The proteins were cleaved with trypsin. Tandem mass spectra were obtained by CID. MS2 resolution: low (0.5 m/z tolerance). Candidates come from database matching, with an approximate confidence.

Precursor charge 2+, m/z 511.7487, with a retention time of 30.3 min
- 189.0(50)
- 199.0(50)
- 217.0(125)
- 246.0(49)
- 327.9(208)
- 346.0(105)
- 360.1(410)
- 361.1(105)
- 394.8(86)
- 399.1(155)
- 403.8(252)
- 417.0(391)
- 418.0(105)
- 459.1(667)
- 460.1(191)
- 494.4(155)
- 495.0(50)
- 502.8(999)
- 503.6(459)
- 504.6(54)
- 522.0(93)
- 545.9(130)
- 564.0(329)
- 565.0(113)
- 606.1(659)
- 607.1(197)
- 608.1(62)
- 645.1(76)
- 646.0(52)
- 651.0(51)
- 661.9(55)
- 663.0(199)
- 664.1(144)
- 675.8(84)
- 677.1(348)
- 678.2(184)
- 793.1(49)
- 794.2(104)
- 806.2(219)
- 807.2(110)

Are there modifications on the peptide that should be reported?
No reportable modification.

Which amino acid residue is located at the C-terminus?
R = arginine.

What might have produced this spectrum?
{"DTEAFVNAR": 0.99}

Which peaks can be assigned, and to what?
246.0: y(2), 360.1: y(3), 459.1: y(4), 606.1: y(5), 677.1: y(6), 806.2: y(7), 403.8: y(7)^2, 217.0: b(2), 346.0: b(3), 417.0: b(4), 564.0: b(5), 663.0: b(6), 199.0: b(2)-H2O, 327.9: b(3)-H2O, 399.1: b(4)-H2O, 645.1: b(6)-H2O, 189.0: a(2), 502.8: parent-H2O^2, 361.1: y(3) 13C, 418.0: b(4) 13C, 460.1: y(4) 13C, 565.0: b(5) 13C, 607.1: y(5) 13C, 678.2: y(6) 13C, 807.2: y(7) 13C

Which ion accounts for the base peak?
m/z 502.8 is due to parent-H2O^2, that is, the whole peptide after loss of water.